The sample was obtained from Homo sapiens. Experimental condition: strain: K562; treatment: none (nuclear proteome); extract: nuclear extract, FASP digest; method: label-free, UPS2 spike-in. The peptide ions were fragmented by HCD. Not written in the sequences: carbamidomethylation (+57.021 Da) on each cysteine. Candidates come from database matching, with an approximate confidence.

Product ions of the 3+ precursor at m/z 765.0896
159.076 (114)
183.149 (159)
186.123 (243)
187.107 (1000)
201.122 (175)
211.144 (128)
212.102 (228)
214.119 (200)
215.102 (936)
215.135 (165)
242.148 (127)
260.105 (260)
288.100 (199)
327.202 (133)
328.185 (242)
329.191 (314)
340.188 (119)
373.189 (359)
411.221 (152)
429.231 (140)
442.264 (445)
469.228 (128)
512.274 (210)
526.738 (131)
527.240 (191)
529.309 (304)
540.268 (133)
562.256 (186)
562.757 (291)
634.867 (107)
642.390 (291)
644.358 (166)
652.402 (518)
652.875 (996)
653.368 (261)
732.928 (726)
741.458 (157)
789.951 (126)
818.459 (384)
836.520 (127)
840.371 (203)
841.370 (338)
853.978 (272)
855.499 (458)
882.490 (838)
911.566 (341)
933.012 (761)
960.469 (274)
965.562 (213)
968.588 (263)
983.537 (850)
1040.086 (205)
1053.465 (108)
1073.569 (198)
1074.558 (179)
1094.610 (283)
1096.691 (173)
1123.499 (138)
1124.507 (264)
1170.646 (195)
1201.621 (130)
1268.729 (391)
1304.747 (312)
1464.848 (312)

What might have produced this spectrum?
DVLTTGAGNPVGDKLNVITVGPR 99%

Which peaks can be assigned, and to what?
187.11 a2+; 215.10 b2+; 983.54 y20++; 882.49 y18++; 933.01 y19++; 732.93 y14++; 855.50 y8+; 1268.73 y12+; 818.46 y16++; 329.19 y3+; 1464.85 y14+; 529.31 y5+; 642.39 y6+; 853.98 y17++; 968.59 y9+; 186.12 internal NV-CO; 328.19 b3+; 212.10 internal NP; 512.27 b5-H2O+; 1040.09 y21++; 214.12 internal NV; 201.12 internal TV; 741.46 y7+; 411.22 b4-H2O+; 429.23 b4+; 327.20 internal LNV; 789.95 y15++; 159.08 internal TG; 634.87 y12++

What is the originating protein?
Catalase (CAT, P04040), residues 25 to 47.

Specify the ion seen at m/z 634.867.
The signal at m/z 634.867 corresponds to y12++, namely the last 12 residues (GDKLNVITVGPR), charge 2+.